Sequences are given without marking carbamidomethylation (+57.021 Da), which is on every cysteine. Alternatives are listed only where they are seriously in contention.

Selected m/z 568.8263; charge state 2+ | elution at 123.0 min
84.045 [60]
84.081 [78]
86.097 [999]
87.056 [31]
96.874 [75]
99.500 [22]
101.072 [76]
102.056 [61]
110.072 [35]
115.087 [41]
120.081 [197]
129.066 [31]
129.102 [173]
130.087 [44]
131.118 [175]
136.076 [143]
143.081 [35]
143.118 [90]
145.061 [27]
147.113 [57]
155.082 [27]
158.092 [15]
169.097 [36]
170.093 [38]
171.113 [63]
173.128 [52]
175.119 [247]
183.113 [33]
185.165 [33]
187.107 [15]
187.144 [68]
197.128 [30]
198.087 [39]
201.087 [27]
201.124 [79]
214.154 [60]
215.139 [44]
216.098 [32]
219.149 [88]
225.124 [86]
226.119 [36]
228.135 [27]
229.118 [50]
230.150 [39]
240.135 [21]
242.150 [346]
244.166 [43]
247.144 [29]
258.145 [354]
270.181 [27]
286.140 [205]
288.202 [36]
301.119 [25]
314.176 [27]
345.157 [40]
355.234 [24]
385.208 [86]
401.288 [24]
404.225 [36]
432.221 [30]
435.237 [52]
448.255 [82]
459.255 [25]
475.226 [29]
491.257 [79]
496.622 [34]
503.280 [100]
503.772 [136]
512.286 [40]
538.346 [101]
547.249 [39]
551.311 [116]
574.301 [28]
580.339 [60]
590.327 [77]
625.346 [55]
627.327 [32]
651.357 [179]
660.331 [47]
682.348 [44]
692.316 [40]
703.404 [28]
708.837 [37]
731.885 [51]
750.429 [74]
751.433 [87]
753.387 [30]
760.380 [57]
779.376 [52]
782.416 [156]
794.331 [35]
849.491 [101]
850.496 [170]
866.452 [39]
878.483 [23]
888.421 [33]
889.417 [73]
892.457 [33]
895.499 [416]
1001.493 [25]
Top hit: LQLEDHLLR
Chance of being right: 99%
Monoisotopic mass: 1135.6350 Da | Matched intensity: 39% | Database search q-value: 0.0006
Fragment annotation: 84.05 [imm. E-H2O]; 86.10 [imm. L/I]; 101.07 [imm. Q]; 102.06 [imm. E]; 110.07 [imm. H]; 158.09 [y1-NH3]; 175.12 [y1]; 214.15 [a2]; 225.12 [b2-NH3]; 242.15 [b2]; 288.20 [y2]; 355.23 [b3]; 401.29 [y3]; 448.26 [y7++]; 503.28 [y8-H2O++]; 503.77 [y8-NH3++]; 512.29 [y8++]; 538.35 [y4]; 782.42 [y6]; 895.50 [y7]

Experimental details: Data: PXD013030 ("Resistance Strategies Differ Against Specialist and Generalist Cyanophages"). Sample details: organism: Synechococcus; treatment: cyanophage infection. Cleavage enzyme: trypsin. Tandem mass spectra were obtained on Q Exactive by means of HCD fragmentation.